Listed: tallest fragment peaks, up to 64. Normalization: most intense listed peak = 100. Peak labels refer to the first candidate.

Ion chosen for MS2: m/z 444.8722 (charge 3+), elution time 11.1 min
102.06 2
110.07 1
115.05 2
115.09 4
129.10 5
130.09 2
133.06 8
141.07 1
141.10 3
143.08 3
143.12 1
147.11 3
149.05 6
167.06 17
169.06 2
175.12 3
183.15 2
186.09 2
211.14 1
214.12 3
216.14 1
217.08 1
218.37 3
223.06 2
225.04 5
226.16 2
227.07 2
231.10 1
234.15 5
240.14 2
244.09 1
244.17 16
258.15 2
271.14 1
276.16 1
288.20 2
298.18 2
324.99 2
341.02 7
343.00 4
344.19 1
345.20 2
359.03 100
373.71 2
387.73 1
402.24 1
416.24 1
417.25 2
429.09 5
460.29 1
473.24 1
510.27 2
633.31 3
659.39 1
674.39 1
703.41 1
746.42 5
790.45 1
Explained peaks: 244.17: y2, 129.10: y1-H2O, 147.11: y1, 102.06: E immonium, 226.16: y2-H2O, 298.18: y3-NH3, 130.09: y1-NH3, 402.24: y4
Assignment: NNK(gg)SEDESAPK - high, 90%
Modified residues: a diglycine remnant of ubiquitin on K3; Molecular formula: C52H85N17O24; Theoretical neutral mass: 1331.5953 Da; Error: -0.4 ppm; Matched intensity: 13%; Bond coverage: 3 of 10; Protein: cAMP and cAMP-inhibited cGMP 3',5'-cyclic phosphodiesterase 10A (PDE10A, Q9Y233); Location: 327-337; Protein's organism: Homo sapiens; Observed mass: 1331.595 Da; Order not shown by the fragments: N1-E7, S8-A9

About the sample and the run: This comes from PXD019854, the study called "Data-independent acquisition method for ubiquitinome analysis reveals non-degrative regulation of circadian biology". Biological source: Homo sapiens. Sample details: strain: U2OS; material: cells; treatment: MG132 (proteasome inhibitor); dose: 10 µM; time: 4 h; medium: DMEM with 10% fetal bovine serum; extract: diGly (K-ε-GG) antibody enrichment; fraction: pool P2. The peptides result from digestion with trypsin. These are HCD spectra acquired on Q Exactive.